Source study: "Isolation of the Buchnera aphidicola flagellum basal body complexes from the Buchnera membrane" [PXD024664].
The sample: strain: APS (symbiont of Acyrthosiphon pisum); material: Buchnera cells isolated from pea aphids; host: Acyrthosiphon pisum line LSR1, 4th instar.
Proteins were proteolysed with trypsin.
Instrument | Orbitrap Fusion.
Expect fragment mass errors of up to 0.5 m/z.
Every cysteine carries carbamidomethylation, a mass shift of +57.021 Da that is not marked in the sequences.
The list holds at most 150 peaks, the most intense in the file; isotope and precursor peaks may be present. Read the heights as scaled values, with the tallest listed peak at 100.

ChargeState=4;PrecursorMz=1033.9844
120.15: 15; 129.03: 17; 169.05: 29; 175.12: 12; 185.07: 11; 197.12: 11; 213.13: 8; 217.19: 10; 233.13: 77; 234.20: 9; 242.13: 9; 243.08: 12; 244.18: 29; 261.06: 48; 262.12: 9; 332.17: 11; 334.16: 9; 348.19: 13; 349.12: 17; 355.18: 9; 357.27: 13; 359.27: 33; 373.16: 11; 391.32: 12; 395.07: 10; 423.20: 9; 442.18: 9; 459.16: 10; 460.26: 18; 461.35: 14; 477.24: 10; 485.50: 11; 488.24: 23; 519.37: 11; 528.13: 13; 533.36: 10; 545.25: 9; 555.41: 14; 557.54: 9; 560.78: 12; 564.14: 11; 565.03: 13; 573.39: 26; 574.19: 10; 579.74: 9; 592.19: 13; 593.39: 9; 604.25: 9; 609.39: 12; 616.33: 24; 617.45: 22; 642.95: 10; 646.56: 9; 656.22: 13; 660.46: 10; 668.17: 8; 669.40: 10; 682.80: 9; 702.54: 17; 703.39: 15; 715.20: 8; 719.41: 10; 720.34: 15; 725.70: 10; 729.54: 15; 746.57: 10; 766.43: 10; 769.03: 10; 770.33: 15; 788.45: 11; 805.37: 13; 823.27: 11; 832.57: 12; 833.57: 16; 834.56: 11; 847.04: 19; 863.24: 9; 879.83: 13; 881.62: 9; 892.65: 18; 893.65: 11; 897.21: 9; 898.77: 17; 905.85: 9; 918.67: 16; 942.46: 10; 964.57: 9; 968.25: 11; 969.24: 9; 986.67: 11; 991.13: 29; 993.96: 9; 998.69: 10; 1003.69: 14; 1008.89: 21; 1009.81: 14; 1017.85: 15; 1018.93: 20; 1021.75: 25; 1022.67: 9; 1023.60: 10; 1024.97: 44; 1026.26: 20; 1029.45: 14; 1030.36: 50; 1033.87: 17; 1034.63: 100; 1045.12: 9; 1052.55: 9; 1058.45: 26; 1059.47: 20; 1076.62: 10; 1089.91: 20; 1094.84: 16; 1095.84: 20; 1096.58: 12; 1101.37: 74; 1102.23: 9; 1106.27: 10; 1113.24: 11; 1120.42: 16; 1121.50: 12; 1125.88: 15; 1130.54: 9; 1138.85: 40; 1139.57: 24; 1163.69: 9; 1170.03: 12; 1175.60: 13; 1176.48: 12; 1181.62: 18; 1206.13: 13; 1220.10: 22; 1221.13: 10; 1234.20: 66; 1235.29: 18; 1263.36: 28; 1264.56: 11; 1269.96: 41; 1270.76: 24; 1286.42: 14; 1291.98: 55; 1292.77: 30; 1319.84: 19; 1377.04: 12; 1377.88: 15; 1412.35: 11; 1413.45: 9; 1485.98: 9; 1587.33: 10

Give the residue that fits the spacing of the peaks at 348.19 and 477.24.
The match is glutamate (E): gap 129.05, residue mass 129.04.

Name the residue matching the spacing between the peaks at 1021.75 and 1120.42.
The gap comes to 98.67. The residue that fits is valine (V), residue mass 99.07.

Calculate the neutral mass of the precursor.
4131.908 Da = 4 × (m/z − 1.00728).

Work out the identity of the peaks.
175.12,y1 +R
359.27,y3 +PS
488.24,y4 +E
616.33,y5 +K
729.54,y6 +L
892.65,y7 +Y
1021.75,y8 +E
1120.42,y9 +V
1125.88,y19²⁺
1234.20,y21²⁺ +GC
1269.96,y22²⁺ +A
1412.35,y25²⁺ +ADV
1485.98,y26²⁺ +F
1024.97,y27³⁺ +T
1058.45,y28³⁺ +T
1138.85,y30³⁺ +IQ
1291.98,y34³⁺
261.06,b2 +M(ox)L
348.19,b3 +S
477.24,b4 +E
592.19,b5 +D
720.34,b6 +Q
243.08,b2-H2O
459.16,b4-H2O
233.13,a2
120.15,immonium F
893.65,y7 13C
1022.67,y8 13C
1121.50,y9 13C

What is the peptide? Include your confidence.
M(ox)LSEDQIQTTFADVAGCDEAKEEVSELVEYLKEPSR, probability 0.99

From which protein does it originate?
ATP-dependent zinc metalloprotease FtsH (ftsH, P57462), residues 141 to 176.

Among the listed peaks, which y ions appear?
y1, y3, y4, y5, y6, y7, y8, y9, y19, y21, y22, y25, y26, y27, y28, y30 and y34.

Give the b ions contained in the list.
b2, b3, b4, b5 and b6.